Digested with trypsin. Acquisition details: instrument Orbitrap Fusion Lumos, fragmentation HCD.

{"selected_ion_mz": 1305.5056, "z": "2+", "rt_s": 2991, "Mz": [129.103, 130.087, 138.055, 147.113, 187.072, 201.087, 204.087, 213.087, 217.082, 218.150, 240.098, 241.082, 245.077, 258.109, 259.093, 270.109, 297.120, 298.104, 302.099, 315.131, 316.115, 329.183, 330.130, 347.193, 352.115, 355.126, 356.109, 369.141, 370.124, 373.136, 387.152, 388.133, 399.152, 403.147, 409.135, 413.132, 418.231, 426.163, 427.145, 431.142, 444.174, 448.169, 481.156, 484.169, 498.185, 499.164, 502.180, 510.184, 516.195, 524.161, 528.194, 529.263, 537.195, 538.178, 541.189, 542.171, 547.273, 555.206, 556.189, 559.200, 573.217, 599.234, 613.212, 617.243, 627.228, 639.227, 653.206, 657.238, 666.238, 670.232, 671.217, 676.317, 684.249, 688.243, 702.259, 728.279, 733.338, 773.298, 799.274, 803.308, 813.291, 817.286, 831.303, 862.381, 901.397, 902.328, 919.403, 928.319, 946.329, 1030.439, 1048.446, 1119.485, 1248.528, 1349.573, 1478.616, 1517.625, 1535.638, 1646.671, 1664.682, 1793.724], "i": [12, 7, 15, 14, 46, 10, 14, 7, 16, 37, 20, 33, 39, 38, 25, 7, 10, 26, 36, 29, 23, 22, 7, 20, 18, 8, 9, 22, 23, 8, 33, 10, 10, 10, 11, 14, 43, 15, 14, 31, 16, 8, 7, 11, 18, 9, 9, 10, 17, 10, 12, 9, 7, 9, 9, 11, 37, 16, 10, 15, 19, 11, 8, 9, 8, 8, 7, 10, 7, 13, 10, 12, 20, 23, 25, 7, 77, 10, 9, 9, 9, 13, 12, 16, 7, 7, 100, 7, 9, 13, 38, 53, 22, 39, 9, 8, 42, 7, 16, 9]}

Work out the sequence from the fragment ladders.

Since the precursor at m/z 1305.5056 has charge 2+, its neutral mass is 2608.997 Da.

Starting from water plus a proton (19.018), the y series reads from the C-terminus:
y1 147.113: +128.095 = K
y2 218.150: +71.037 = A
y3 347.193: +129.043 = E
y4 418.231: +71.038 = A
y5 547.273: +129.042 = E
y6 676.317: +129.044 = E
y7 733.338: +57.021 = G
y8 862.381: +129.043 = E
y9 919.403: +57.022 = G
y10 1048.446: +129.043 = E
y11 1119.485: +71.039 = A
y12 1248.528: +129.043 = E
y13 1349.573: +101.045 = T
y14 1478.616: +129.043 = E
y15 1535.638: +57.022 = G
y16 1664.682: +129.044 = E
y17 1793.724: +129.042 = E
Whole peptide (MH+) minus the last y ion: 816.28 = residues not identified by this step

Starting from a proton (1.007), the b series reads from the N-terminus:
b2 245.077: +244.070 = a gap, perhaps D + E, or M(+15.99) + P
b3 302.099: +57.022 = G
b4 431.142: +129.043 = E
b5 559.200: +128.058 = Q
b6 688.243: +129.043 = E
b7 817.286: +129.043 = E
b8 946.329: +129.043 = E

The steps fix [244.070 Da]GEQEEEEGETEAEGEGEEAEAK, where a mass stands for residues that they leave open.

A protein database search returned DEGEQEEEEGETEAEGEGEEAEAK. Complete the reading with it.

- DE: calculated 244.070, observed 244.070
Its calculated mass is 2608.990 Da, and the precursor gives 2608.997.

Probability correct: 0.99
Annotation: 129.10 is y1-H2O; 130.09 is y1-NH3; 147.11 is y1; 187.07 is internal-EG; 201.09 is internal-EA; 217.08 is a2; 218.15 is y2; 240.10 is internal-EQ-H2O; 241.08 is internal-EE-H2O; 245.08 is b2; 258.11 is internal-EQ; 259.09 is internal-EE; 297.12 is internal-GEQ-H2O; 298.10 is internal-EGE-H2O; 302.10 is b3; 315.13 is internal-GEQ; 316.12 is internal-EGE; 329.18 is y3-H2O; 330.13 is internal-EAE; 347.19 is y3; 369.14 is internal-EQE-H2O; 370.12 is internal-EEE-H2O; 373.14 is internal-EGEG; 387.15 is internal-EQE; 388.13 is internal-EEE; 403.15 is a4; 413.13 is b4-H2O; 418.23 is y4; 431.14 is b4; 444.17 is internal-EGEQ; 516.20 is internal-EQEE; 529.26 is y5-H2O; 541.19 is b5-H2O; 542.17 is b5-NH3; 547.27 is y5; 559.20 is b5; 670.23 is b6-H2O; 671.22 is b6-NH3; 676.32 is y6; 688.24 is b6; 733.34 is y7; 799.27 is b7-H2O; 817.29 is b7; 862.38 is y8; 901.40 is y9-H2O; 919.40 is y9; 928.32 is b8-H2O; 946.33 is b8; 1030.44 is y10-H2O; 1048.45 is y10; 1119.49 is y11; 1248.53 is y12; 1349.57 is y13; 1478.62 is y14; 1517.63 is y15-H2O; 1535.64 is y15; 1646.67 is y16-H2O; 1664.68 is y16; 1793.72 is y17